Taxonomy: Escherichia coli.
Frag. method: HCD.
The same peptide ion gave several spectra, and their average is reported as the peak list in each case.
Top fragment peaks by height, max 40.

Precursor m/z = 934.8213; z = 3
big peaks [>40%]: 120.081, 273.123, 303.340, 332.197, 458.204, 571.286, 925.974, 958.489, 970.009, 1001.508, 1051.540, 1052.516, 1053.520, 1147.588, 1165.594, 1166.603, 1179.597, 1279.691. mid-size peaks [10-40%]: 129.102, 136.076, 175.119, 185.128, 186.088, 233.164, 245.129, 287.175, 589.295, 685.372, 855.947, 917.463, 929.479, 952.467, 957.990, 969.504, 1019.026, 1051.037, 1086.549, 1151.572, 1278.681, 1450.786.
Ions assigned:
- immonium F, 120.081
- y1, 175.119
- b2, 185.128
- b3, 332.197
- y15²⁺, 855.947
- y16²⁺, 929.479
- y17²⁺, 957.990
- y17²⁺ isotope, 958.489
- y18-CH4SO²⁺, 969.504
- y18-CH4SO²⁺ isotope, 970.009
- y18²⁺, 1001.508
- y19²⁺, 1051.037
- y19²⁺ isotope, 1051.540
- y20²⁺, 1086.549
- y22-CH4SO²⁺, 1147.588
- y22²⁺, 1179.597
Top candidate: IAFIGEAVSGFGGM[+15.9949]ETVIRDVITTFR
P(correct): 90%
Modified residues: oxidation on M14 | Elemental formula: C126H200N32O38S | Theoretical neutral mass: 2801.4422 Da | Matched intensity: 43% | Protein: Lipopolysaccharide 1,6-galactosyltransferase (waaB, P27127) | Protein positions: 3-28 | Species: Escherichia coli | Order not fixed by the main ion series: I1-A2, G5-E6, G12-F25